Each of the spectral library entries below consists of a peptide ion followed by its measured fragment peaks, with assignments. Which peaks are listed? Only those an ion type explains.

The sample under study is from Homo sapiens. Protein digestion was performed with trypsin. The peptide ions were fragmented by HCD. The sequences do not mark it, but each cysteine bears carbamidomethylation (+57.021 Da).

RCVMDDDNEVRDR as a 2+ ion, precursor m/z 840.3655
157.1082;5 y1-H2O
175.1190;100 y1
290.1449;7 y2
527.3038;5 y4-H2O
545.3128;2 y4
662.2748;45 b5
753.3037;9 b12++
762.3139;2 y12++
770.3925;10 y6-H2O
771.3795;5 y6-NH3
777.3019;37 b6
788.3995;10 y6
831.3574;21 p-H2O++
875.2986;2 b7-NH3
885.4136;9 y7-H2O
886.4054;6 y7-NH3
892.3261;23 b7
903.4255;15 y7
1000.4456;11 y8-H2O
1018.4583;11 y8
1135.4022;6 b9
1487.5809;5 b12-H2O
1488.5786;8 b12-NH3
1505.6138;11 b12
Assignment confidence: 99%

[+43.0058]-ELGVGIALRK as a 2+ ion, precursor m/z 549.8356
129.1020;14 y1-H2O
130.0861;4 y1-NH3
143.1177;5 LG-CO internal
145.0606;15 a1
147.1130;4 y1
171.1127;4 LG internal
173.0555;57 b1
242.1490;3 GIA internal
286.1393;30 b2
303.2137;4 y2
327.2015;3 LGVG internal
329.2232;5 y6++
343.1606;44 b3
378.7570;6 y7++
407.2688;7 y8++
416.2973;5 y3
463.8102;8 y9++
487.3341;25 y4
600.4188;11 y5
657.4395;100 y6
756.5083;18 y7
796.5041;4 y8-NH3
813.5295;69 y8
926.6132;22 y9
Assignment confidence: 99%